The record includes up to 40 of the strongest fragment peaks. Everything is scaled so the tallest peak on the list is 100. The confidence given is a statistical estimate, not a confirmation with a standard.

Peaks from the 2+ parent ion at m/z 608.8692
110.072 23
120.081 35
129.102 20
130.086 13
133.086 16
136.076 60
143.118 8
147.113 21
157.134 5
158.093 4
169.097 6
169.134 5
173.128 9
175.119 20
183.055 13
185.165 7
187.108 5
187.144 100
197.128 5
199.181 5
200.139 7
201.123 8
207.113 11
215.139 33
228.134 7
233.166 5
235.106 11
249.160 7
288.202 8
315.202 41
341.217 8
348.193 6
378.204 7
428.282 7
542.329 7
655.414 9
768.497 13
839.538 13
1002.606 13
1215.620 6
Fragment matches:
  147.113 y1
  315.202 y3
  428.282 y4
  542.329 y5
  655.414 y6
  768.497 y7
  839.538 y8
  1002.606 y9
  215.139 b2
  378.204 b3
  129.102 y1-H2O
  130.086 y1-NH3
  200.139 y2-H2O
  201.123 y2-NH3
  197.128 b2-H2O
  187.144 a2
  169.097 internal-PA
  207.113 internal-YA-CO
  228.134 internal-LN
  235.106 internal-YA
  341.217 internal-LLN
  348.193 internal-LYA
  136.076 imm. Y
ID: TLYALLNLPAK, probability 99%
Monoisotopic mass: 1215.7227 Da | Precursor mass error: +0.9 ppm | Share of listed intensity explained: 70% | Bonds covered: 8 of 10 | Order not shown by the fragments: T1-L2, P9-A10

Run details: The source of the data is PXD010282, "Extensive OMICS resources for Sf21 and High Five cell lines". Species in the dataset: Spodoptera frugiperda and Trichoplusia ni. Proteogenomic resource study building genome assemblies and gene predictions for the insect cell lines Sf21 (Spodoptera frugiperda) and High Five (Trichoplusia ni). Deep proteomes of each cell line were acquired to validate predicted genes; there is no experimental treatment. The sample: strain: Sf21; material: cells; extract: tryptic peptides, high pH reversed-phase prefractionated; method: MaxQuant Andromeda peak list, HCD FTMS. Proteins were digested with trypsin. Fragments with a clear isotope pattern were recalculated as singly charged ions.